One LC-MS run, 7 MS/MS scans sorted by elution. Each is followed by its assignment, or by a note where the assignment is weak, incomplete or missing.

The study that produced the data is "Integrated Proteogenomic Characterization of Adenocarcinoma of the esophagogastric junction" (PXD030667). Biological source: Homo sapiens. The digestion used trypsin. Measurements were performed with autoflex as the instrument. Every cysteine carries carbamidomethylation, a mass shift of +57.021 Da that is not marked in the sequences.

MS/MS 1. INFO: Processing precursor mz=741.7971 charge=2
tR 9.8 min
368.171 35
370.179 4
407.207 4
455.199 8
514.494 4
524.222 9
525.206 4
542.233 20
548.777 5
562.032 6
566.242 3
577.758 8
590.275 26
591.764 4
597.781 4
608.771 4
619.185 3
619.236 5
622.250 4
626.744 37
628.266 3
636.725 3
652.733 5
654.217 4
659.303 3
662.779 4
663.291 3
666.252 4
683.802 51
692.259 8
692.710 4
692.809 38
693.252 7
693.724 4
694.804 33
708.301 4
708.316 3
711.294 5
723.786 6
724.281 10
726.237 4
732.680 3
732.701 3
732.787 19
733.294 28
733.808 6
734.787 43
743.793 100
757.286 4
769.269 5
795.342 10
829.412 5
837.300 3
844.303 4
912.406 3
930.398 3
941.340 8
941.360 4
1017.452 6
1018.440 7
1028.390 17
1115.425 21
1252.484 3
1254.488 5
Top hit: VMHSSPSS(ph)PSSDGK
Reliability: 0.75
Competing matches: VMHSSPS(ph)SPSSDGK (confidence 0.25)
Protein match: Oxysterol-binding protein 2 (OSBP2, Q969R2)
Measured neutral mass: 1481.580 Da
Peak assignments, assuming the first:
368.171 35 <b_3>
370.179 4 <unknown>
407.207 4 <unknown>
455.199 8 <b_4>
514.494 4 <unknown>
524.222 9 <b_5-H2O>
525.206 4 <unknown>
542.233 20 <b_5>
548.777 5 <unknown>
562.032 6 <unknown>
566.242 3 <unknown>
577.758 8 <y_12-H3PO4²⁺>
590.275 26 <y_6>
591.764 4 <unknown>
597.781 4 <unknown>
608.771 4 <unknown>
619.185 3 <unknown>
619.236 5 <unknown>
622.250 4 <unknown>
626.744 37 <y_12²⁺>
628.266 3 <unknown>
636.725 3 <unknown>
652.733 5 <unknown>
654.217 4 <unknown>
659.303 3 <y_7-H3PO4>
662.779 4 <unknown>
663.291 3 <unknown>
666.252 4 <unknown>
683.802 51 <unknown>
692.259 8 <y_13²⁺>
692.710 4 <unknown>
692.809 38 <prec-H3PO4²⁺>
693.252 7 <unknown>
693.724 4 <unknown>
694.804 33 <unknown>
708.301 4 <unknown>
708.316 3 <b_7-H2O>
711.294 5 <unknown>
723.786 6 <unknown>
724.281 10 <unknown>
726.237 4 <unknown>
732.680 3 <unknown>
732.701 3 <unknown>
732.787 19 <prec-H2O²⁺>
733.294 28 <prec-NH3²⁺>
733.808 6 <unknown>
734.787 43 <unknown>
743.793 100 <unknown>
757.286 4 <y_7>
769.269 5 <unknown>
795.342 10 <b_8-H3PO4>
829.412 5 <unknown>
837.300 3 <unknown>
844.303 4 <y_8>
912.406 3 <unknown>
930.398 3 <unknown>
941.340 8 <unknown>
941.360 4 <y_9>
1017.452 6 <y_11-H3PO4>
1018.440 7 <unknown>
1028.390 17 <y_10>
1115.425 21 <y_11>
1252.484 3 <y_12>
1254.488 5 <unknown>

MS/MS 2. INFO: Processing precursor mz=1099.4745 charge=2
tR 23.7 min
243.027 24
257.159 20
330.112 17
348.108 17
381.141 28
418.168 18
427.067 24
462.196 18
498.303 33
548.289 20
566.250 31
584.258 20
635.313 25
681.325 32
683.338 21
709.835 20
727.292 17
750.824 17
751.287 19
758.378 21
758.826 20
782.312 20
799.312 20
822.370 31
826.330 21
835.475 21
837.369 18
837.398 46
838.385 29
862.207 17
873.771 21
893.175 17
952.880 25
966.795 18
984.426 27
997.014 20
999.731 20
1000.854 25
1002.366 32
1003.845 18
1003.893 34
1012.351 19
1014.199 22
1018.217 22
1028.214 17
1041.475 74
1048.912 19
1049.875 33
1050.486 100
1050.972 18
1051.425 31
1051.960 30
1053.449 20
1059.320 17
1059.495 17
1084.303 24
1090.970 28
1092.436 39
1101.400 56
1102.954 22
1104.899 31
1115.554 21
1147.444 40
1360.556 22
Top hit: KSEAGHASS(ph)PDSEVTSLCQK
Reliability: 0.50
Competing matches: KSEAGHAS(ph)SPDSEVTSLCQK (confidence 0.25); KSEAGHASSPDS(ph)EVTSLCQK (confidence 0.10)
Protein match: Zinc finger CCHC domain-containing protein 8 (ZCCHC8, Q6NZY4)
Measured neutral mass: 2196.934 Da
Peak assignments, assuming the first:
243.027 24 <unknown>
257.159 20 <y_2-H2O>
330.112 17 <unknown>
348.108 17 <unknown>
381.141 28 <unknown>
418.168 18 <y_3-NH3>
427.067 24 <unknown>
462.196 18 <unknown>
498.303 33 <unknown>
548.289 20 <y_4>
566.250 31 <unknown>
584.258 20 <unknown>
635.313 25 <y_5>
681.325 32 <b_7>
683.338 21 <unknown>
709.835 20 <unknown>
727.292 17 <unknown>
750.824 17 <unknown>
751.287 19 <unknown>
758.378 21 <unknown>
758.826 20 <unknown>
782.312 20 <b_15²⁺>
799.312 20 <unknown>
822.370 31 <unknown>
826.330 21 <unknown>
835.475 21 <unknown>
837.369 18 <b_9-H3PO4>
837.398 46 <unknown>
838.385 29 <unknown>
862.207 17 <unknown>
873.771 21 <unknown>
893.175 17 <unknown>
952.880 25 <unknown>
966.795 18 <unknown>
984.426 27 <unknown>
997.014 20 <unknown>
999.731 20 <unknown>
1000.854 25 <unknown>
1002.366 32 <unknown>
1003.845 18 <unknown>
1003.893 34 <unknown>
1012.351 19 <unknown>
1014.199 22 <unknown>
1018.217 22 <unknown>
1028.214 17 <unknown>
1041.475 74 <unknown>
1048.912 19 <unknown>
1049.875 33 <unknown>
1050.486 100 <prec-H3PO4²⁺>
1050.972 18 <unknown>
1051.425 31 <unknown>
1051.960 30 <unknown>
1053.449 20 <unknown>
1059.320 17 <unknown>
1059.495 17 <unknown>
1084.303 24 <unknown>
1090.970 28 <prec-NH3²⁺>
1092.436 39 <unknown>
1101.400 56 <unknown>
1102.954 22 <unknown>
1104.899 31 <unknown>
1115.554 21 <unknown>
1147.444 40 <b_11>
1360.556 22 <unknown>

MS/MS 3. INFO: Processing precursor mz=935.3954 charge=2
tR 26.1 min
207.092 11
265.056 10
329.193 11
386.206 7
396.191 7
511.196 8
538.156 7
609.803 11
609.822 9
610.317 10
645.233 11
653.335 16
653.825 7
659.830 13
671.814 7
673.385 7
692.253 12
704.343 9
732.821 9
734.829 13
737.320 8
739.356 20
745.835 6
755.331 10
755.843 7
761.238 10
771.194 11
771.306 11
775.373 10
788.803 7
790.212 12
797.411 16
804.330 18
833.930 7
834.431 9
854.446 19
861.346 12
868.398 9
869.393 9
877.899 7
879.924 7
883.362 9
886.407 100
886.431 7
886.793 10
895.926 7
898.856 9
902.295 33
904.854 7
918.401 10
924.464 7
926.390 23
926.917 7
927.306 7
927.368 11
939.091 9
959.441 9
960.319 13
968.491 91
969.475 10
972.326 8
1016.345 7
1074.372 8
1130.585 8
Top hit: (pyro)-QNS(ph)GDSHLGGGPAATAGGPR
Reliability: 0.85
Calculated mass: 1868.7803 Da
Backbone bonds with an ion: 7 of 19
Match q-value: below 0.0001
Protein match: Sex comb on midleg-like protein 4 (SCML4, Q8N228)
Measured neutral mass: 1868.776 Da
Peak assignments:
207.092 11 <unknown>
265.056 10 <unknown>
329.193 11 <y_3>
386.206 7 <unknown>
396.191 7 <unknown>
511.196 8 <unknown>
538.156 7 <unknown>
609.803 11 <unknown>
609.822 9 <y_14²⁺>
610.317 10 <unknown>
645.233 11 <unknown>
653.335 16 <y_15²⁺>
653.825 7 <unknown>
659.830 13 <unknown>
671.814 7 <unknown>
673.385 7 <unknown>
692.253 12 <unknown>
704.343 9 <unknown>
732.821 9 <unknown>
734.829 13 <unknown>
737.320 8 <unknown>
739.356 20 <y_17²⁺>
745.835 6 <unknown>
755.331 10 <unknown>
755.843 7 <unknown>
761.238 10 <unknown>
771.194 11 <b_7-H2O>
771.306 11 <b_17²⁺>
775.373 10 <unknown>
788.803 7 <unknown>
790.212 12 <unknown>
797.411 16 <y_9>
804.330 18 <b_8-H3PO4>
833.930 7 <unknown>
834.431 9 <unknown>
854.446 19 <y_10>
861.346 12 <b_9-H3PO4>
868.398 9 <unknown>
869.393 9 <unknown>
877.899 7 <unknown>
879.924 7 <unknown>
883.362 9 <unknown>
886.407 100 <prec-H3PO4²⁺>
886.431 7 <unknown>
886.793 10 <unknown>
895.926 7 <unknown>
898.856 9 <unknown>
902.295 33 <b_8>
904.854 7 <unknown>
918.401 10 <unknown>
924.464 7 <unknown>
926.390 23 <prec-H2O²⁺>
926.917 7 <unknown>
927.306 7 <unknown>
927.368 11 <unknown>
939.091 9 <unknown>
959.441 9 <unknown>
960.319 13 <unknown>
968.491 91 <y_12>
969.475 10 <unknown>
972.326 8 <unknown>
1016.345 7 <b_10>
1074.372 8 <unknown>
1130.585 8 <unknown>

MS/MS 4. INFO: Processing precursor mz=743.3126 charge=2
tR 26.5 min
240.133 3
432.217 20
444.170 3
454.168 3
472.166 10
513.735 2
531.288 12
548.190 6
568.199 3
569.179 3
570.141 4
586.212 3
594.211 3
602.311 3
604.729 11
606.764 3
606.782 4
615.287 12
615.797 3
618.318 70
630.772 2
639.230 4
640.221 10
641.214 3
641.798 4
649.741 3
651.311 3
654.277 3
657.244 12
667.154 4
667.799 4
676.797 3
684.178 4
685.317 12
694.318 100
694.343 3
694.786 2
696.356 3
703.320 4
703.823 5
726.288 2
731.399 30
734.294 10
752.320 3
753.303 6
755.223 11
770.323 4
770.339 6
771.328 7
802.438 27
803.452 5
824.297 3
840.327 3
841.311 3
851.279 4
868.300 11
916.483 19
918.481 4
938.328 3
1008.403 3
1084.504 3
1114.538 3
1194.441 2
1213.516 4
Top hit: SADS(ph)ENALSVQER
Reliability: 0.98
Calculated mass: 1484.6144 Da
Backbone bonds with an ion: 7 of 12
Protein match: Mitogen-activated protein kinase kinase kinase 3 (MAP3K3, Q99759)
Measured neutral mass: 1484.611 Da
Peak assignments:
240.133 3 <unknown>
432.217 20 <y_3>
444.170 3 <unknown>
454.168 3 <unknown>
472.166 10 <b_5-H3PO4>
513.735 2 <unknown>
531.288 12 <y_4>
548.190 6 <unknown>
568.199 3 <unknown>
569.179 3 <unknown>
570.141 4 <b_5>
586.212 3 <b_6-H3PO4>
594.211 3 <unknown>
602.311 3 <unknown>
604.729 11 <unknown>
606.764 3 <y_10²⁺>
606.782 4 <unknown>
615.287 12 <y_11-H3PO4²⁺>
615.797 3 <unknown>
618.318 70 <y_5>
630.772 2 <unknown>
639.230 4 <unknown>
640.221 10 <unknown>
641.214 3 <unknown>
641.798 4 <unknown>
649.741 3 <unknown>
651.311 3 <unknown>
654.277 3 <unknown>
657.244 12 <b_7-H3PO4>
667.154 4 <b_6-NH3>
667.799 4 <unknown>
676.797 3 <unknown>
684.178 4 <b_6>
685.317 12 <unknown>
694.318 100 <prec-H3PO4²⁺>
694.343 3 <unknown>
694.786 2 <unknown>
696.356 3 <unknown>
703.320 4 <unknown>
703.823 5 <unknown>
726.288 2 <unknown>
731.399 30 <y_6>
734.294 10 <unknown>
752.320 3 <unknown>
753.303 6 <unknown>
755.223 11 <b_7>
770.323 4 <unknown>
770.339 6 <b_8-H3PO4>
771.328 7 <unknown>
802.438 27 <y_7>
803.452 5 <unknown>
824.297 3 <unknown>
840.327 3 <unknown>
841.311 3 <unknown>
851.279 4 <b_8-NH3>
868.300 11 <b_8>
916.483 19 <y_8>
918.481 4 <unknown>
938.328 3 <unknown>
1008.403 3 <unknown>
1084.504 3 <unknown>
1114.538 3 <y_10-H3PO4>
1194.441 2 <unknown>
1213.516 4 <b_12-H3PO4>

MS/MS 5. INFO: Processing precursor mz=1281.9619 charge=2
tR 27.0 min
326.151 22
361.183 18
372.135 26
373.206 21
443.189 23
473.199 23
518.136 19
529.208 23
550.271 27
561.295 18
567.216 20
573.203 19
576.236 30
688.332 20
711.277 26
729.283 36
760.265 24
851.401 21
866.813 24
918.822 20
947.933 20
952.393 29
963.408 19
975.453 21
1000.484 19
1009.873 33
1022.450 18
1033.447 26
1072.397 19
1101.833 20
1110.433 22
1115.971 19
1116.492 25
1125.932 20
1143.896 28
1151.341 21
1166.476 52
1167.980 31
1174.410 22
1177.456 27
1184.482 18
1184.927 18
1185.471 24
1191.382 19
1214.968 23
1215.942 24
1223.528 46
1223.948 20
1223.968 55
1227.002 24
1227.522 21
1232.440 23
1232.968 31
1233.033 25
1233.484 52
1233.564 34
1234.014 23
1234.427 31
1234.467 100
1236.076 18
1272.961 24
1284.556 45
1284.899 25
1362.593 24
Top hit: S(ph)KFDSDEEEEDTENVEAASS(ph)GK
Reliability: 0.35
Competing matches: S(ph)KFDSDEEEEDTENVEAAS(ph)SGK (confidence 0.20)
Measured neutral mass: 2561.909 Da
Peak assignments, assuming the first:
326.151 22 <unknown>
361.183 18 <unknown>
372.135 26 <unknown>
373.206 21 <unknown>
443.189 23 <unknown>
473.199 23 <unknown>
518.136 19 <unknown>
529.208 23 <y_5>
550.271 27 <unknown>
561.295 18 <unknown>
567.216 20 <unknown>
573.203 19 <unknown>
576.236 30 <unknown>
688.332 20 <unknown>
711.277 26 <y_7-H2O>
729.283 36 <y_7>
760.265 24 <b_6>
851.401 21 <unknown>
866.813 24 <unknown>
918.822 20 <unknown>
947.933 20 <unknown>
952.393 29 <unknown>
963.408 19 <unknown>
975.453 21 <unknown>
1000.484 19 <unknown>
1009.873 33 <unknown>
1022.450 18 <unknown>
1033.447 26 <unknown>
1072.397 19 <unknown>
1101.833 20 <unknown>
1110.433 22 <unknown>
1115.971 19 <unknown>
1116.492 25 <unknown>
1125.932 20 <unknown>
1143.896 28 <unknown>
1151.341 21 <unknown>
1166.476 52 <unknown>
1167.980 31 <unknown>
1174.410 22 <unknown>
1177.456 27 <unknown>
1184.482 18 <unknown>
1184.927 18 <unknown>
1185.471 24 <unknown>
1191.382 19 <unknown>
1214.968 23 <unknown>
1215.942 24 <unknown>
1223.528 46 <unknown>
1223.948 20 <unknown>
1223.968 55 <unknown>
1227.002 24 <unknown>
1227.522 21 <unknown>
1232.440 23 <unknown>
1232.968 31 <prec-H3PO4²⁺>
1233.033 25 <unknown>
1233.484 52 <unknown>
1233.564 34 <unknown>
1234.014 23 <unknown>
1234.427 31 <unknown>
1234.467 100 <unknown>
1236.076 18 <unknown>
1272.961 24 <prec-H2O²⁺>
1284.556 45 <unknown>
1284.899 25 <unknown>
1362.593 24 <unknown>

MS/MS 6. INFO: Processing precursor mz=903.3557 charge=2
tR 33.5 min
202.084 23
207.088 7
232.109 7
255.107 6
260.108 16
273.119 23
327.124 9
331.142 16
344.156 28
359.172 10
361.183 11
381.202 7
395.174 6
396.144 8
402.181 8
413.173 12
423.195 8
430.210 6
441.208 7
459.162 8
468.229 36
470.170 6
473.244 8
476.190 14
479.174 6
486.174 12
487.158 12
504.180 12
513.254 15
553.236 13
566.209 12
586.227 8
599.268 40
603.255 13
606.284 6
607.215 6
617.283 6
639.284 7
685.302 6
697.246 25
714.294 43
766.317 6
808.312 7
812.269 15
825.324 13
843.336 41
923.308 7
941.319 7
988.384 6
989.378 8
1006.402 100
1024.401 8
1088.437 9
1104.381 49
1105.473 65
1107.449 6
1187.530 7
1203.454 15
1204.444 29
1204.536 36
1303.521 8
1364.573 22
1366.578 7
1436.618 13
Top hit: NSAACVVYEDMSHS(ph)R
Reliability: 0.98
Calculated mass: 1804.6910 Da
Backbone bonds with an ion: 11 of 14
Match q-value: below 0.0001
Protein match: T-cell antigen CD7 (CD7, P09564)
Measured neutral mass: 1804.697 Da
Peak assignments:
202.084 23 <b_2>
207.088 7 <unknown>
232.109 7 <CV-CO internal>
255.107 6 <b_3-H2O>
260.108 16 <CV internal>
273.119 23 <b_3>
327.124 9 <b_4-NH3>
331.142 16 <ACV internal>
344.156 28 <b_4>
359.172 10 <CVV internal>
361.183 11 <unknown>
381.202 7 <y_3-H3PO4>
395.174 6 <unknown>
396.144 8 <unknown>
402.181 8 <AACV internal>
413.173 12 <unknown>
423.195 8 <unknown>
430.210 6 <ACVV internal>
441.208 7 <unknown>
459.162 8 <unknown>
468.229 36 <y_4-H3PO4>
470.170 6 <unknown>
473.244 8 <unknown>
476.190 14 <a_5>
479.174 6 <y_3>
486.174 12 <b_5-H2O>
487.158 12 <b_5-NH3>
504.180 12 <b_5>
513.254 15 <unknown>
553.236 13 <y_9-H3PO4²⁺>
566.209 12 <y_4>
586.227 8 <b_6-NH3>
599.268 40 <y_5-H3PO4>
603.255 13 <b_6>
606.284 6 <unknown>
607.215 6 <unknown>
617.283 6 <unknown>
639.284 7 <unknown>
685.302 6 <b_7-NH3>
697.246 25 <y_5>
714.294 43 <y_6-H3PO4>
766.317 6 <unknown>
808.312 7 <unknown>
812.269 15 <y_6>
825.324 13 <unknown>
843.336 41 <y_7-H3PO4>
923.308 7 <y_7-H2O>
941.319 7 <y_7>
988.384 6 <unknown>
989.378 8 <unknown>
1006.402 100 <y_8-H3PO4>
1024.401 8 <unknown>
1088.437 9 <unknown>
1104.381 49 <y_8>
1105.473 65 <y_9-H3PO4>
1107.449 6 <unknown>
1187.530 7 <unknown>
1203.454 15 <y_9>
1204.444 29 <unknown>
1204.536 36 <y_10-H3PO4>
1303.521 8 <unknown>
1364.573 22 <y_11-H3PO4>
1366.578 7 <unknown>
1436.618 13 <unknown>

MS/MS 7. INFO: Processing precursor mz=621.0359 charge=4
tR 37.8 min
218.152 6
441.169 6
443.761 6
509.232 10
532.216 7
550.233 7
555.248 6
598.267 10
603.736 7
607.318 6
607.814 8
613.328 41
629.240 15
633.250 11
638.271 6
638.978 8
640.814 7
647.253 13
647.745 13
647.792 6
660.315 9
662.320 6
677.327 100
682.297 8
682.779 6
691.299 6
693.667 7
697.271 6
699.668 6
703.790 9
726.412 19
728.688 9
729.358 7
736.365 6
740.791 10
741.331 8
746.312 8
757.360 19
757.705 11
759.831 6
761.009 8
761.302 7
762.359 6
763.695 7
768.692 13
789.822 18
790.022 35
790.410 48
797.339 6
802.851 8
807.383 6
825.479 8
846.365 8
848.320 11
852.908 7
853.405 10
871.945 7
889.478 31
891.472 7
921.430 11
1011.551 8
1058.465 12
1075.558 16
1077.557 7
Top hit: LSSESHHGGS(ph)PIHWVLPAGM(ox)SAK
Reliability: 0.70
Competing matches: LS(ph)SESHHGGSPIHWVLPAGM(ox)SAK (confidence 0.05); LSSES(ph)HHGGSPIHWVLPAGM(ox)SAK (confidence 0.05)
Protein match: YTH domain-containing protein 1 (YTHDC1, Q96MU7)
Measured neutral mass: 2480.114 Da
Peak assignments, assuming the first:
218.152 6 <y_2>
441.169 6 <SESH internal>
443.761 6 <unknown>
509.232 10 <y_5>
532.216 7 <unknown>
550.233 7 <unknown>
555.248 6 <unknown>
598.267 10 <unknown>
603.736 7 <unknown>
607.318 6 <unknown>
607.814 8 <unknown>
613.328 41 <y_7-CH4SO>
629.240 15 <unknown>
633.250 11 <unknown>
638.271 6 <unknown>
638.978 8 <unknown>
640.814 7 <unknown>
647.253 13 <unknown>
647.745 13 <unknown>
647.792 6 <unknown>
660.315 9 <unknown>
662.320 6 <unknown>
677.327 100 <y_7>
682.297 8 <unknown>
682.779 6 <unknown>
691.299 6 <unknown>
693.667 7 <unknown>
697.271 6 <unknown>
699.668 6 <unknown>
703.790 9 <b_13²⁺>
726.412 19 <y_8-CH4SO>
728.688 9 <unknown>
729.358 7 <unknown>
736.365 6 <unknown>
740.791 10 <unknown>
741.331 8 <unknown>
746.312 8 <unknown>
757.360 19 <unknown>
757.705 11 <unknown>
759.831 6 <unknown>
761.009 8 <y_21³⁺>
761.302 7 <unknown>
762.359 6 <unknown>
763.695 7 <unknown>
768.692 13 <unknown>
789.822 18 <unknown>
790.022 35 <y_22³⁺>
790.410 48 <y_8>
797.339 6 <unknown>
802.851 8 <unknown>
807.383 6 <unknown>
825.479 8 <y_9-CH4SO>
846.365 8 <b_15²⁺>
848.320 11 <unknown>
852.908 7 <unknown>
853.405 10 <unknown>
871.945 7 <y_17-H3PO4²⁺>
889.478 31 <y_9>
891.472 7 <unknown>
921.430 11 <unknown>
1011.551 8 <unknown>
1058.465 12 <b_11-H3PO4>
1075.558 16 <y_10>
1077.557 7 <unknown>